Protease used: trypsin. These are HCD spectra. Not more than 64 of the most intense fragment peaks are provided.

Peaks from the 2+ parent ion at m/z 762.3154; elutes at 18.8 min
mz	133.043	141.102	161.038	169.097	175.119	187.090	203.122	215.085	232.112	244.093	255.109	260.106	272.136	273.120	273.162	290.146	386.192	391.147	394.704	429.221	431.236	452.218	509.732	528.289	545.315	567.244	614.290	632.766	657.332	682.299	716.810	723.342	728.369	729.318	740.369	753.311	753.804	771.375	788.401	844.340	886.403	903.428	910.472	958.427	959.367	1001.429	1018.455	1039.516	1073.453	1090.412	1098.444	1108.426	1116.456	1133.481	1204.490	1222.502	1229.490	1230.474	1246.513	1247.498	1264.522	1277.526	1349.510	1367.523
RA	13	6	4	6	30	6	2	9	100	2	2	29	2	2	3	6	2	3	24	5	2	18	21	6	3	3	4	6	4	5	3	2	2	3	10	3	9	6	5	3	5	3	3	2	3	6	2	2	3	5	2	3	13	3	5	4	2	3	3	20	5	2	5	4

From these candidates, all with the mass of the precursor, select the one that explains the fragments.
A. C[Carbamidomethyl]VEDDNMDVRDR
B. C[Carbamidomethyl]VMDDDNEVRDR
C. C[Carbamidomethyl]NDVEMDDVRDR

Best fit: B
b and y ions matched to peaks: 8 for A, 17 for B and 5 for C.

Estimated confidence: confident
Fragment ions:
m/z 175.119: y1
m/z 290.146: y2
m/z 545.315: y4
m/z 788.401: y6
m/z 394.704: y6++
m/z 903.428: y7
m/z 452.218: y7++
m/z 1018.455: y8
m/z 509.732: y8++
m/z 1133.481: y9
m/z 567.244: y9++
m/z 1264.522: y10
m/z 632.766: y10++
m/z 682.299: y11++
m/z 260.106: b2
m/z 391.147: b3
m/z 1349.510: b11
m/z 272.136: y2-H2O
m/z 273.120: y2-NH3
m/z 429.221: y3-NH3
m/z 528.289: y4-NH3
m/z 657.332: y5-NH3
m/z 771.375: y6-NH3
m/z 386.192: y6-NH3++
m/z 886.403: y7-NH3
m/z 1001.429: y8-NH3
m/z 1116.456: y9-NH3
m/z 1246.513: y10-H2O
m/z 1247.498: y10-NH3
m/z 133.043: a1
m/z 232.112: a2
m/z 753.311: prec-H2O++
m/z 753.804: prec-NH3++
m/z 244.093: internal NE